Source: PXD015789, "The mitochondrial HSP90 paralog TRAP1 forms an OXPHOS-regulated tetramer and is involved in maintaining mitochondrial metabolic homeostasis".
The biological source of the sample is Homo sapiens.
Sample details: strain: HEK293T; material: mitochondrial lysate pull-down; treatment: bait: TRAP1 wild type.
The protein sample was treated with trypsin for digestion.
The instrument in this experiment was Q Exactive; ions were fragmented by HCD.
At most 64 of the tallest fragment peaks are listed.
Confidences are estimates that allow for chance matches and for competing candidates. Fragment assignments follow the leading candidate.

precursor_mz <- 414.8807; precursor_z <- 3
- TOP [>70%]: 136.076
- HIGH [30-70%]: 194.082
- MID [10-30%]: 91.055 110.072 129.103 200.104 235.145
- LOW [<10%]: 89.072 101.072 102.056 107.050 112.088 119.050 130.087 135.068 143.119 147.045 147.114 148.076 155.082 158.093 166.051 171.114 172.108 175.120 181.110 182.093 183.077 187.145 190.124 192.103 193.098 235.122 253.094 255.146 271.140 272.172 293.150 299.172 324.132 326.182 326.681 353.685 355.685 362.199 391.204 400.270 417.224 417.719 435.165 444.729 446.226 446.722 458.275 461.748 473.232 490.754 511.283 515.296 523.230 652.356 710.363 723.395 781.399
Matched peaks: 175.120 is y1 | 710.363 is y5 | 355.685 is y5(2+) | 781.399 is y6 | 391.204 is y6(2+) | 171.114 is b2 | 158.093 is y1-NH3 | 446.226 is y7-H2O(2+) | 446.722 is y7-NH3(2+) | 143.119 is a2 | 101.072 is immonium Q | 102.056 is immonium E | 112.088 is immonium R-NH3 | 136.076 is immonium Y
Peptide: VAYQAYERSR
Estimated confidence: 0.90
Mods: none; Formula: C54H83N17O17; Precursor mass error: +4.0 ppm; Explained intensity: 37%; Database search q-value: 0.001; Source protein: Transmembrane and coiled-coil domain protein 3 (TMCC3, Q9ULS5); Observed mass: 1241.620 Da; Order not shown by the fragments: V1-A2, Y3-Q4, Y6-S9